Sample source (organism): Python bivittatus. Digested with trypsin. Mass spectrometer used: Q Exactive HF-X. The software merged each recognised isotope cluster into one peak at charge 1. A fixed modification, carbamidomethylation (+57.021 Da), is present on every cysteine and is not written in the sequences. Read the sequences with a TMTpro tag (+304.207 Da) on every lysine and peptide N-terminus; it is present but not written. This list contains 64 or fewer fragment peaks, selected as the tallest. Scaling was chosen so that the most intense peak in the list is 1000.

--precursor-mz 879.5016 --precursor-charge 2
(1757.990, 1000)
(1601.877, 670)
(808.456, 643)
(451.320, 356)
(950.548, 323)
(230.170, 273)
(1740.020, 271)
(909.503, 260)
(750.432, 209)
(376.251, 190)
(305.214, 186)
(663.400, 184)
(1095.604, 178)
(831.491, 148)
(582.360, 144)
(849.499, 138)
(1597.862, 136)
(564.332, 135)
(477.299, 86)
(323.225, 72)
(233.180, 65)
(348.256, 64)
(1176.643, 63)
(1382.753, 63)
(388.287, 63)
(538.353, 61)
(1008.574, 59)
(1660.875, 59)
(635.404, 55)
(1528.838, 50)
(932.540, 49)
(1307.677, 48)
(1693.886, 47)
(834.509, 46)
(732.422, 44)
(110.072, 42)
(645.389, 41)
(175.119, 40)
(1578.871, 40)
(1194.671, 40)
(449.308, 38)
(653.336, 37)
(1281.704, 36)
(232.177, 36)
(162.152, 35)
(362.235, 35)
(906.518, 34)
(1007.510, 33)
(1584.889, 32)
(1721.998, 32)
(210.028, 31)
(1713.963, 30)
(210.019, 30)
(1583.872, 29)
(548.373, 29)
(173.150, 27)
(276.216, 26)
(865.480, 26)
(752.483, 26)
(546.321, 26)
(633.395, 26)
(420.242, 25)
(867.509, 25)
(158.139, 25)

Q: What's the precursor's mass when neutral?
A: It is 1756.989 Da, since (m/z − 1.00728) × 2 gives that value.

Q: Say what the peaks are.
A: 451.32 y1, 582.36 y2, 808.46 y4, 909.50 y5, 1008.57 y6, 1095.60 y7, 1194.67 y8, 1281.70 y9, 1382.75 y10, 376.25 b1, 477.30 b2, 564.33 b3, 663.40 b4, 750.43 b5, 849.50 b6, 950.55 b7, 1176.64 b9, 1307.68 b10, 546.32 b3-H2O, 645.39 b4-H2O, 732.42 b5-H2O, 831.49 b6-H2O, 932.54 b7-H2O, 348.26 a1, 449.31 a2, 635.40 a4, 1757.99 parent, 305.21 tag ion

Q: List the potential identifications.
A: ATSVSVTPEMK
Match confidence: secure
Other possibilities: none

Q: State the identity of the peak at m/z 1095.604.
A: Assignment for m/z 1095.604: y7, i.e. the last 7 residues (SVTPEMK), charge 1+.

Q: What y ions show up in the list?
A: y1, y2, y4, y5, y6, y7, y8, y9 and y10.

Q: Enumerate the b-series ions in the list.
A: b1, b2, b3, b4, b5, b6, b7, b9 and b10.

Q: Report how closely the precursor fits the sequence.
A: Expected m/z 879.5018; deviation -0.2 ppm.